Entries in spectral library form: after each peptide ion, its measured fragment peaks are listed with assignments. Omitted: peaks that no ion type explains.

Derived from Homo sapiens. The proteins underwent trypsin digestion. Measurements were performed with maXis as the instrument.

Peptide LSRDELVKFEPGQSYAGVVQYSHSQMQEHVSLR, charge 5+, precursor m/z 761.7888
-----
375.24  0.15 y3
462.27  0.11 b8-H2O^2+
474.30  0.38 y4
535.80  0.17 b9-H2O^2+
600.32  0.17 b10-H2O^2+
609.33  0.50 b10^2+
714.38  0.19 b6
813.45  0.42 b7
865.41  0.14 y14^2+
875.44  0.12 b15^2+
941.53  0.22 b8
1070.60  0.11 b9-H2O
1214.59  0.39 y10
1351.65  0.81 y11
1499.79  0.16 b13
1586.82  0.31 b14
1601.75  0.23 y13
1711.78  0.21 y14-H2O
1877.95  1.00 b17
1927.94  0.13 y16
1977.01  0.40 b18
1984.96  0.74 y17
2056.00  0.66 y18
2306.10  0.36 y20
2588.23  0.85 y23
-----
How sure: 0.90

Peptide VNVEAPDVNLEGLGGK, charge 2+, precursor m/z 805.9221
-----
214.12  0.12 b2
296.16  0.04 b3-NH3
414.20  0.25 internal NVEA
425.20  0.12 b4-NH3
442.23  0.09 b4
485.27  0.05 a5
496.24  0.05 b5-NH3
513.27  0.06 b5
699.37  0.04 y14^2+
886.49  0.04 y9
1001.54  0.04 y10
1098.58  1.00 y11
1169.62  0.36 y12
1298.66  0.43 y13
1350.69  0.05 b13
-----
How sure: 0.99

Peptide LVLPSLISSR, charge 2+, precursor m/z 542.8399
-----
298.18  0.04 internal LPS
349.18  0.10 y3
380.23  0.16 y7^2+
462.27  0.45 y4
558.32  0.06 y5-NH3
644.36  0.10 y6-H2O
662.38  0.73 y6
742.40  0.12 y7-NH3
759.44  1.00 y7
872.52  0.31 y8
-----
How sure: 0.99